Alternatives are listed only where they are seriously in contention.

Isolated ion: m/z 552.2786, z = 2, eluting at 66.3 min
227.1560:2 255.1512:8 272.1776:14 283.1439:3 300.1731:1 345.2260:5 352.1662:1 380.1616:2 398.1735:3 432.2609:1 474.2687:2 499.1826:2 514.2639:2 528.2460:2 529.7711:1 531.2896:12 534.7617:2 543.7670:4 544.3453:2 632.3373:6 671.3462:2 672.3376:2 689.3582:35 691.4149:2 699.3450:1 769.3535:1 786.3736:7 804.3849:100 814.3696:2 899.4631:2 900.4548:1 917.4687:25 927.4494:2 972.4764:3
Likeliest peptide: WIDGTGEGLR [0.99]
Formula: C48H74N14O16
Theoretical neutral mass: 1102.5407 Da
Error: +1.7 ppm
Cleavages seen: 7 of 9
From protein: Glutamine synthetase (GLUL, P15104)
Protein positions: 32-41
Specificity: one end was not made by the enzyme
Fragment assignments: {"272.18": "a2", "300.17": "b2", "345.23": "y3", "474.27": "y4", "514.26": "y5-NH3", "531.29": "y5", "543.77": "parent-NH3^2", "632.34": "y6", "671.35": "y7-H2O", "672.34": "y7-NH3", "689.36": "y7", "786.37": "y8-H2O", "804.38": "y8", "899.46": "y9-H2O", "917.47": "y9"}

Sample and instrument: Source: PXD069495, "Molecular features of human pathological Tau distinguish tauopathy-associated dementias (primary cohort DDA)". Sample organism: Homo sapiens. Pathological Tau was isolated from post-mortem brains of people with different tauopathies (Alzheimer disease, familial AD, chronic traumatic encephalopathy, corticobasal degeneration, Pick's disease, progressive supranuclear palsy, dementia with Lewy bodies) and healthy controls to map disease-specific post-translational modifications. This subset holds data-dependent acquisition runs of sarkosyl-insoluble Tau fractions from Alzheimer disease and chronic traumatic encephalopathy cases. Experimental condition: material: cerebral cortex; clinical group: chronic traumatic encephalopathy; extract: sarkosyl-insoluble fraction. Enzyme: trypsin. For these measurements the instrument was timsTOF Pro.